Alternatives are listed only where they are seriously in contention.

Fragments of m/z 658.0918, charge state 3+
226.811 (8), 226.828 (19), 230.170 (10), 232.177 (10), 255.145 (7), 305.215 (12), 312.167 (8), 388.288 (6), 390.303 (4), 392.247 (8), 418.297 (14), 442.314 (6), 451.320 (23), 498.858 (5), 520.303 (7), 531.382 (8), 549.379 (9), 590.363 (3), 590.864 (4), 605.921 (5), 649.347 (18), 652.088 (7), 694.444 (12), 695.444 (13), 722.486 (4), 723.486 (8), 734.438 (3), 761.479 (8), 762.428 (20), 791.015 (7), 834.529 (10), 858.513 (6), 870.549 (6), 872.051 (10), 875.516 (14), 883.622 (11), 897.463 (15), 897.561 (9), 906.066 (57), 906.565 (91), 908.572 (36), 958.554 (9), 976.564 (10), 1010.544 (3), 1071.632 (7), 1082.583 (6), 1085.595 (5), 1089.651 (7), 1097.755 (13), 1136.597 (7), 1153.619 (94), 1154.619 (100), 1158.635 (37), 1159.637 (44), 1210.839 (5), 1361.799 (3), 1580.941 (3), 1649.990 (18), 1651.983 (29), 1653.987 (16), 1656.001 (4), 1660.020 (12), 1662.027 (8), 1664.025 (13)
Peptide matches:
- [+304.2071]-SQELLTIK[+304.2071]K[+304.2071]: near certain
PTMs: a TMTpro tag on the N-terminus, a TMTpro tag on K8 and a TMTpro tag on K9; Calculated monoisotopic mass: 1971.2550 Da; Mass error: -0.7 ppm; Bond coverage: 8 of 8; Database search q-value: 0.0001; Protein: FHA domain-containing protein (Bd0473, Q6MQJ3); Position in protein: 259-267; Species: Bdellovibrio bacteriovorus; Precursor neutral mass: 1971.254 Da
Peak identities: 451.320 y1; 883.622 y2; 442.314 y2++; 498.858 y3++; 1097.755 y4; 549.379 y4++; 1210.839 y5; 605.921 y5++; 791.015 y8++; 392.247 b1; 520.303 b2; 649.347 b3; 762.428 b4; 875.516 b5; 976.564 b6; 1089.651 b7; 761.479 b8++; 958.554 b6-H2O; 1071.632 b7-H2O; 734.438 a4; 652.088 prec-H2O+++; 305.215 intact tag

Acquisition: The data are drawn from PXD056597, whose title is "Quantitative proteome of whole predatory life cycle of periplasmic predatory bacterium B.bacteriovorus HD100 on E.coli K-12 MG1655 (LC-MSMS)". Material from Bdellovibrio bacteriovorus HD100 was analysed. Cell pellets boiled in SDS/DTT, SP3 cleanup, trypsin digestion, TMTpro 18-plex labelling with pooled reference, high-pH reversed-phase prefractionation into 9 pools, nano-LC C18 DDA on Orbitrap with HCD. Sample details: strain: HD100 and K-12 MG1655; material: cell pellet; genotype: wild type; medium: Ca/HEPES buffer. The sample was digested using trypsin. The instrument used was Orbitrap Fusion Lumos.